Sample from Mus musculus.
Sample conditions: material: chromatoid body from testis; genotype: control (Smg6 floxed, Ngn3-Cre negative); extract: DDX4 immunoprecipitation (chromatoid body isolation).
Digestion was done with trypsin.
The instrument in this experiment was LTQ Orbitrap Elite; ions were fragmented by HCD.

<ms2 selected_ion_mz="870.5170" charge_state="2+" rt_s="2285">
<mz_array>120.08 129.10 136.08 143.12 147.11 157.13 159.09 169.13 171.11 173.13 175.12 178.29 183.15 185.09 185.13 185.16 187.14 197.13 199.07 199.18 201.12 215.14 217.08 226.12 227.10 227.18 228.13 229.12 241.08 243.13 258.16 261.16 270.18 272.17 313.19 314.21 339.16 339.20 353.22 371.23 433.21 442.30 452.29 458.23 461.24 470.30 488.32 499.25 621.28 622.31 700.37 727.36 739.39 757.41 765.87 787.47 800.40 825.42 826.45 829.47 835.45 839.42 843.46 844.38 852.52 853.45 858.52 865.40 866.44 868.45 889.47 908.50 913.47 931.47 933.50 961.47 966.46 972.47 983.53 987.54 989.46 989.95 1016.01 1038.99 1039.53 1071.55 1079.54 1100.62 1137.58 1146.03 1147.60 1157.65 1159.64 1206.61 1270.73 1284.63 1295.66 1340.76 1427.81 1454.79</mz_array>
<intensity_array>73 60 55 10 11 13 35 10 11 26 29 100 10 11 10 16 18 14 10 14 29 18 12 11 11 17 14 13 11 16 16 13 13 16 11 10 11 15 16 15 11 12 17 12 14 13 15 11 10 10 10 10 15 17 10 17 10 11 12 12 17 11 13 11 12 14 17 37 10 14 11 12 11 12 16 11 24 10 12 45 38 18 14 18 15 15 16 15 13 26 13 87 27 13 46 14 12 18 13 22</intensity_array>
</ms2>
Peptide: SLLGVLGIEAALDSLIR
Reliability: very high
Modifications: none
Bond coverage: 11 of 16
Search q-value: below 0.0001
Organism: Mus musculus
Neutral mass: 1739.019 Da
Residues whose order the peaks leave open: S1-L2, A11-D13, S14-I16
Matched peaks:
173.13 a2
175.12 y1
201.12 b2
270.18 internal LGV
314.21 b3
353.22 b4-H2O
371.23 b4
442.30 a5
452.29 b5-H2O
470.30 b5
488.32 y4
787.47 y7
858.52 y8
987.54 y9
1100.62 y10
1157.65 y11
1270.73 y12